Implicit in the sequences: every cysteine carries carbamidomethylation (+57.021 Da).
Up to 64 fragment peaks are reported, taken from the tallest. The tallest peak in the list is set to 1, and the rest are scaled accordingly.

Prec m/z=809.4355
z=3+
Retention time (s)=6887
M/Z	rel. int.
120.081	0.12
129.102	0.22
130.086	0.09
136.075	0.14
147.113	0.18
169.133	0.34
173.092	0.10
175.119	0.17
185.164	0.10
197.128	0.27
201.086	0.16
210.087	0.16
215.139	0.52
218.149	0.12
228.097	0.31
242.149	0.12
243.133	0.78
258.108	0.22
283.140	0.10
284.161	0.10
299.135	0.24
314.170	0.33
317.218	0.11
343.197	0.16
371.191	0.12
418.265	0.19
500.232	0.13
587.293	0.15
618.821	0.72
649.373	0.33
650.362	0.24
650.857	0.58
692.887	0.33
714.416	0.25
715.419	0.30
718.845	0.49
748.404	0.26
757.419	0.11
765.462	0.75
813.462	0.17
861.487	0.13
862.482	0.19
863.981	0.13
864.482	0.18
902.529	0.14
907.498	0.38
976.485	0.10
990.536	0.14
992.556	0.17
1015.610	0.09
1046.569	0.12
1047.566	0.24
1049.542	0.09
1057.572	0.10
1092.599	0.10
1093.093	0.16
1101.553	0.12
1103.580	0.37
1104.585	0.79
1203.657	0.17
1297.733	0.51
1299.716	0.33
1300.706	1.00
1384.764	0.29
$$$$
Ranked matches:
* LEAEGLSTLQSPGQLHPHLTVAK	0.99
Mods: none; Molecular formula: C107H176N30O34; Monoisotopic mass: 2425.2965 Da; Matched intensity: 44%; Protein match: Leukocyte receptor cluster member 9 (LENG9, Q96B70); Location: 430-452; Precursor neutral mass: 2425.285 Da; Order not fixed by the main ion series: L1-E2, L9-Q10, P12-Q14, L15-H16, P17-L19
Ion assignments: 147.113: y1; 218.149: y2; 317.218: y3; 418.265: y4; 765.462: y7; 1015.610: y9; 1297.733: y12; 649.373: y12(2+); 1384.764: y13; 692.887: y13(2+); 813.462: y15(2+); 863.981: y16(2+); 907.498: y17(2+); 992.556: y19(2+); 1092.599: y21(2+); 243.133: b2; 314.170: b3; 500.232: b5; 129.102: y1-18; 130.086: y1-17; 748.404: y14-17(2+); 215.139: a2; 258.108: internal AEG; 283.140: internal PGQ; 343.197: internal TLQ; 371.191: internal AEGL; 864.482: y16(2+) iso1; 1093.093: y21(2+) iso1

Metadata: Sample from Homo sapiens. Conditions of this sample: run type: fraction series; strain: HEK293; material: cells; dose: 250 µg peptide; fraction: 05. Enzymatic digestion was performed using trypsin. Fragmented using HCD.